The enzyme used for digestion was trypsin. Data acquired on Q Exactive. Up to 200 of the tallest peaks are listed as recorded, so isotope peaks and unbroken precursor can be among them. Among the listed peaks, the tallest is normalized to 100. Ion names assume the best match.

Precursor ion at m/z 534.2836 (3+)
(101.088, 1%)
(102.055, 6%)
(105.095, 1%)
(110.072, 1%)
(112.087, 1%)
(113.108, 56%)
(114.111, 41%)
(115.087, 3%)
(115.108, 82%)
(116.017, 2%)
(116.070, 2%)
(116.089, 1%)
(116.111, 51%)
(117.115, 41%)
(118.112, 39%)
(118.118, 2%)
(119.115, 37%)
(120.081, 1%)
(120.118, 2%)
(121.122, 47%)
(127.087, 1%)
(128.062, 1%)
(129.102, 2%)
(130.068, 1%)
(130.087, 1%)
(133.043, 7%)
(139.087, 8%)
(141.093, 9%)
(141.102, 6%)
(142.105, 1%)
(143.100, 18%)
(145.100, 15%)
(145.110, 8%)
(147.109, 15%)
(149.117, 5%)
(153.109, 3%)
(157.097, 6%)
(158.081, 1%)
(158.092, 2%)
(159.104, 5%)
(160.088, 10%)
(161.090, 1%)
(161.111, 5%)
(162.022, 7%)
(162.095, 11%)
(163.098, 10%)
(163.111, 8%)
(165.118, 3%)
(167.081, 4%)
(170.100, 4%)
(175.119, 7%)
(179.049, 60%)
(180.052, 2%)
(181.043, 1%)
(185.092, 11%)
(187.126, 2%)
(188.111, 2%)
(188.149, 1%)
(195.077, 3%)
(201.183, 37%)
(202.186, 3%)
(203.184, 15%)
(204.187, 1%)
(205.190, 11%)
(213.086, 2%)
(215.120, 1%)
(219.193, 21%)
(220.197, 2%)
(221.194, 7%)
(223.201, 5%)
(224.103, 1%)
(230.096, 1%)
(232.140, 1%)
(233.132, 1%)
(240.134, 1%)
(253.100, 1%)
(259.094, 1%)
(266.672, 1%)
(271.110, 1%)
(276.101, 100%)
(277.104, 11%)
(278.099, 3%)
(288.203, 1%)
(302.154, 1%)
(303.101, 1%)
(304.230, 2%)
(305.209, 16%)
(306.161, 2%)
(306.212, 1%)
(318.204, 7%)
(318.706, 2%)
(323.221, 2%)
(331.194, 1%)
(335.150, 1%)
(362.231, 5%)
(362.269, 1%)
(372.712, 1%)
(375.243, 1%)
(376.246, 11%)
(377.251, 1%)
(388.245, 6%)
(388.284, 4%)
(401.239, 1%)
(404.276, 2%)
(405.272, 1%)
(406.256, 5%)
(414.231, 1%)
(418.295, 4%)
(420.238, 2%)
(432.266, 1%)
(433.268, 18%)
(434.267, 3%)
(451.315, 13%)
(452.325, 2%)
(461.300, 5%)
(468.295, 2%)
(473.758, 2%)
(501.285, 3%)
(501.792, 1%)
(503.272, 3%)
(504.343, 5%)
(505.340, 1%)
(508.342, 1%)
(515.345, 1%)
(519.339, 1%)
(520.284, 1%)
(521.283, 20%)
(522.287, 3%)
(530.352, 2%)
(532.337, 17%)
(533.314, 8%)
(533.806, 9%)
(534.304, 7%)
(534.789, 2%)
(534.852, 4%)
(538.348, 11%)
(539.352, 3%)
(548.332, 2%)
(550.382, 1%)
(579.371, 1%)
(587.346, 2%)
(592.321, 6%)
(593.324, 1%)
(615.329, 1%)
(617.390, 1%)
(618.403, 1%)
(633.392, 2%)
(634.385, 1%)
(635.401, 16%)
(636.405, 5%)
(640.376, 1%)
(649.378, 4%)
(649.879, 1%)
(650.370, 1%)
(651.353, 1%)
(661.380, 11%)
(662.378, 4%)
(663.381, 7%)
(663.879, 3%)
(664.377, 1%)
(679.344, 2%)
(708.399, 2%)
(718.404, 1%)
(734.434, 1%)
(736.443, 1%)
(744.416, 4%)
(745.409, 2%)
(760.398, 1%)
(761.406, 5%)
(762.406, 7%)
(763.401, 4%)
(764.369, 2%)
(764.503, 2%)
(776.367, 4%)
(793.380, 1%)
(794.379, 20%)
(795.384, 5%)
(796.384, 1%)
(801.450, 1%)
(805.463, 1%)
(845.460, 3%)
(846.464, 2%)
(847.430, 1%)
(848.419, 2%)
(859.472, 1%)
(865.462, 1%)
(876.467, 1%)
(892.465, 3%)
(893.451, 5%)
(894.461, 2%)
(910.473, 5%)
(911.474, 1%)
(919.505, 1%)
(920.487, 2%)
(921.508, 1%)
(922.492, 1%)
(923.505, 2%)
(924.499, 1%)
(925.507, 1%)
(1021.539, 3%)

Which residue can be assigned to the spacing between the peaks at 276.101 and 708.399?
That is a gap of 432.298, so it matches lysine (K) with an iTRAQ 8-plex tag (residue mass 432.300).

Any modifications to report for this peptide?
Yes, it bears an iTRAQ 8-plex tag on the N-terminus, an iTRAQ 8-plex tag on K7 and carbamidomethylation on C9.

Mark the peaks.
179.049: y1 +C[Carbamidomethyl], 276.101: y2 +P, 708.399: y3 +K[iTRAQ8plex], 922.492: y5 +DV, 406.256: b1 +[iTRAQ8plex]-T, 521.283: b2 +D, 592.321: b3 +A, 679.344: b4 +S, 794.379: b5 +D, 893.451: b6 +V, 663.381: b7 2+ +K[iTRAQ8plex], 503.272: b2-H2O, 776.367: b5-H2O, 734.434: internal SDVK[iTRAQ8plex], 133.043: imm(C(cam)), 305.209: cleaved tag, 113.108: tag reporter, 114.111: tag reporter, 115.108: tag reporter, 116.111: tag reporter, 117.115: tag reporter, 118.112: tag reporter, 118.118: tag reporter, 119.115: tag reporter, 120.118: tag reporter, 121.122: tag reporter, 180.052: y1 iso1, 277.104: y2 iso1, 306.212: cleaved tag iso1, 522.287: b2 iso1, 593.324: b3 iso1, 663.879: b7 2+ iso1, 664.377: b7 2+ iso2, 795.384: b5 iso1, 796.384: b5 iso2, 894.461: b6 iso1

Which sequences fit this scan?
[iTRAQ8plex]-TDASDVK[iTRAQ8plex]PC[Carbamidomethyl] (confidence 99%)
Likely interfering peptide: [iTRAQ8plex]-AGVETTTPSK[iTRAQ8plex] (3+), giving 433.268: b2, 451.315: y1, 532.337: b3, 538.348: y2, 635.401: y3, 661.380: b4, 736.443: y4